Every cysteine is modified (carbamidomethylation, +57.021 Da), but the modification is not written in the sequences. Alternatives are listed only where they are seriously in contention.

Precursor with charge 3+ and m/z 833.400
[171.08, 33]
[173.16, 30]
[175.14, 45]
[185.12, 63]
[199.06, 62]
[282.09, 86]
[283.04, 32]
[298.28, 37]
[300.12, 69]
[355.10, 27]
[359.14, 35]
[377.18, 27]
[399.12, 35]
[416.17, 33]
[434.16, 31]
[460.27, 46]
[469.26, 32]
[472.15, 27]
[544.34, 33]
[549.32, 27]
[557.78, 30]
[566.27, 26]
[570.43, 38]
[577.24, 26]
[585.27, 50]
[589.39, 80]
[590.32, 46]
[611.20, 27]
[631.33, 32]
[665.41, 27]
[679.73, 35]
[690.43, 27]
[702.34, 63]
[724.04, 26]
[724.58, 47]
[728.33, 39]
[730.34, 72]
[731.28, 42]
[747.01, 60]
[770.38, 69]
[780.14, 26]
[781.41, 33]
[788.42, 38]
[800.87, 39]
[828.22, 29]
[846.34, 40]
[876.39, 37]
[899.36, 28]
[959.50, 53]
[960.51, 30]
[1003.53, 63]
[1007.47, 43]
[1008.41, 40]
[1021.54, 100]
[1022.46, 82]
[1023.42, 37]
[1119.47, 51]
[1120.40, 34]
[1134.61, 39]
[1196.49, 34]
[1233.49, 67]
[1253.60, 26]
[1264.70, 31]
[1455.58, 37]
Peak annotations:
m/z 175.14: y1+ +R
m/z 359.14: y3+ +AL
m/z 460.27: y4+ +T
m/z 589.39: y5+ +E
m/z 702.34: y6+ +L
m/z 959.50: y8+ +QE
m/z 1119.47: y9+ +C
m/z 1233.49: y10+ +N
m/z 469.26: b5+
m/z 570.43: b6+ +T
m/z 1003.53: b11+
m/z 1134.61: b12+ +M
m/z 690.43: b14++ +MN
m/z 770.38: b15++ +C
m/z 899.36: b17++ +QE
m/z 781.41: b9-H2O+
m/z 960.51: y8+ isotope
m/z 1120.40: y9+ isotope
Ranked matches:
1) KVVAATGDGGFMMNCQELETALR: 99%
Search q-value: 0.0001

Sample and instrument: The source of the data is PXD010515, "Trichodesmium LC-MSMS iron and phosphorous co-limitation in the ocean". organism=Trichodesmium erythraeum IMS101. Recorded for this sample: strain: IMS101. For digestion, trypsin was used. Instrument: Orbitrap Fusion. The fragment scans are low resolution (about ±0.5 m/z).